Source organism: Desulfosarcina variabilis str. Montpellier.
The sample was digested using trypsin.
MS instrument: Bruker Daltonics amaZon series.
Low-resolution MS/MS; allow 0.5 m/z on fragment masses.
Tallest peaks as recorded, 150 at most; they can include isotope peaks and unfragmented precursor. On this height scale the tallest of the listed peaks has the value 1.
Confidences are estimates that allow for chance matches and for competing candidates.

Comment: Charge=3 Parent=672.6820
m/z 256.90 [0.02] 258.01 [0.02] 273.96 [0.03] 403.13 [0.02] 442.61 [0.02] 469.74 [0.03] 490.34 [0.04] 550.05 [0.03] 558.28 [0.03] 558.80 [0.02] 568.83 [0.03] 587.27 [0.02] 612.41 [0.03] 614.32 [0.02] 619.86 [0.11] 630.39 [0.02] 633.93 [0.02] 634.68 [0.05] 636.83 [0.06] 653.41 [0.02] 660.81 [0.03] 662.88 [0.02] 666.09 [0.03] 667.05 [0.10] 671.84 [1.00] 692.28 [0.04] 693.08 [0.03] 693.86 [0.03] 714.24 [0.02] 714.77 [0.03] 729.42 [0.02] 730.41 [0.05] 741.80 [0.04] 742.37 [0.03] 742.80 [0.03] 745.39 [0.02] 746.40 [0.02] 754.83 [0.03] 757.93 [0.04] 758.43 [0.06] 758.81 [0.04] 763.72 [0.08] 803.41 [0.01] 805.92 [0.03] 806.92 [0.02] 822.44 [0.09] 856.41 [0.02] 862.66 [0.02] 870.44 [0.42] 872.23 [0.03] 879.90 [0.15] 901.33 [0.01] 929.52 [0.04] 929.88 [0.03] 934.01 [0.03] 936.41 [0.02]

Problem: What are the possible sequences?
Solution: SAVDEGWRPVSDQVGQTGK, 99%

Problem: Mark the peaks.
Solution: [(258.01, "b3"), (490.34, "y5"), (558.28, "y11^2"), (636.83, "y12^2"), (667.05, "precursor-18^3"), (729.42, "y13^2"), (745.39, "b7"), (757.93, "y14^2"), (763.72, "b14^2"), (822.44, "y15^2"), (856.41, "b16^2"), (879.90, "y16^2"), (901.33, "b8"), (929.52, "y17^2")]

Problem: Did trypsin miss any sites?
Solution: No, none.